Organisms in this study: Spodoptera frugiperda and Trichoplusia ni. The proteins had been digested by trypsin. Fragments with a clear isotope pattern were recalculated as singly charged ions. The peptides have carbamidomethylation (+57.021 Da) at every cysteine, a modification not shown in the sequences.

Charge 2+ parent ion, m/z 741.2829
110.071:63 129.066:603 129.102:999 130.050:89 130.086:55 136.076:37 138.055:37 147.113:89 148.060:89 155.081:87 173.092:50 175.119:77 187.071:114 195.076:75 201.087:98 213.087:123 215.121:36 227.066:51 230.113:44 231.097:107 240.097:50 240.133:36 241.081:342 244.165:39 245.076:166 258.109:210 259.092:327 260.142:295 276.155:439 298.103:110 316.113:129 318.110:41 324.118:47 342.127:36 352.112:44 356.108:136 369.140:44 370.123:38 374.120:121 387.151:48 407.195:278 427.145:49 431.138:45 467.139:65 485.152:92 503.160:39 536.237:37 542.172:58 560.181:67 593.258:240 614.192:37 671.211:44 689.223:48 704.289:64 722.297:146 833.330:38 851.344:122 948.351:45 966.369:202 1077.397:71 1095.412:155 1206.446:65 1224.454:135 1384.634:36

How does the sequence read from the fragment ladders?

Neutral precursor mass: 1480.551 Da, from m/z 741.2829 at charge 2+.

The y ladder begins at 19.018 (water plus a proton) and is read from the C-terminus:
y1 148.060: +129.042 = E
y2 276.155: +128.095 = K
y3 407.195: +131.040 = M
y4 536.237: +129.042 = E
y5 593.258: +57.021 = G
y6 722.297: +129.039 = E
y7 851.344: +129.047 = E
y8 966.369: +115.025 = D
y9 1095.412: +129.043 = E
y10 1224.454: +129.042 = E
Between the last y ion and the whole peptide (MH+): 257.10 = possibly A + W, or E + Q (order not shown)

Start at 1.007 (a proton) and follow the b series from the N-terminus:
b? 129.066: +128.059 = possibly Q, or A + G (order not shown)
b? 258.109: +129.043 = E
b? 387.151: +129.042 = E

So far the sequence reads {128.059}EEEDEEGEMKE, with masses in place of the unread parts.

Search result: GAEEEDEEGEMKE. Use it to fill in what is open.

128.059 Da is GA, whose residues add up to 128.059.
Peptide mass: 1480.551 Da (calculated).

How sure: 99%
What each peak is: b2 (129.066), y2 (276.155), int EE-H2O (241.081), int EE (259.092), int MK (260.142), y3 (407.195), y5 (593.258), b3 (258.109), y8 (966.369), int ED (245.076), y9 (1095.412), y6 (722.297), int EED-H2O (356.108), y10 (1224.454), int EEG (316.113), y7 (851.344), int EED (374.120), int EG (187.071), int EEG-H2O (298.103), int EE-CO (231.097), int AE (201.087), y1 (148.060), y1-H2O (130.050), y9-H2O (1077.397), y10-H2O (1206.446), y6-H2O (704.289), int ED-H2O (227.066), int AE-CO (173.092), b3-H2O (240.097), b4 (387.151), int DEEG (431.138), y8-H2O (948.351), a3 (230.113), b4-H2O (369.140), int GEM (318.110), int EEED (503.160), y7-H2O (833.330), y4 (536.237)